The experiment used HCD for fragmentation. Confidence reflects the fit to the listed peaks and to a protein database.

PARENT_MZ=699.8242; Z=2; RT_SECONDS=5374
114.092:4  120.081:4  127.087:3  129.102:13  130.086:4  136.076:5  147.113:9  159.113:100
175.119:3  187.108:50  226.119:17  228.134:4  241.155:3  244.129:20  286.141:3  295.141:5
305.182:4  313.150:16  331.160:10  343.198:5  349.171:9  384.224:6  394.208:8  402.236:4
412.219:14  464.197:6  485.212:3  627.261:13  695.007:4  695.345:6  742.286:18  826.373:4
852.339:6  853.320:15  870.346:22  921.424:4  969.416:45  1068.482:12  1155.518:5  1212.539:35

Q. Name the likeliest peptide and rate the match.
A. {"SVGSVVQDYDSDK": "high, 99%"}

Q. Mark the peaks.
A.
129.102 → y1-H2O
130.086 → y1-NH3
136.076 → Imm-Y
147.113 → y1
159.113 → a2
187.108 → b2
226.119 → b3-H2O
228.134 → VQ internal
244.129 → b3
313.150 → b4-H2O
331.160 → b4
343.198 → VGSV internal
349.171 → y3
412.219 → b5-H2O
464.197 → y4
485.212 → y8++
627.261 → y5
742.286 → y6
852.339 → y7-H2O
853.320 → y7-NH3
870.346 → y7
969.416 → y8
1068.482 → y9
1155.518 → y10
1212.539 → y11

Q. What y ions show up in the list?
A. y1, y3, y4, y5, y6, y7, y8, y9, y10 and y11.

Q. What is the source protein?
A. Copine-1 (CPNE1, Q99829), residues 322 to 334.

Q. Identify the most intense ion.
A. It is a2 at m/z 159.113: the first 2 residues (SV), charge 1+, minus CO.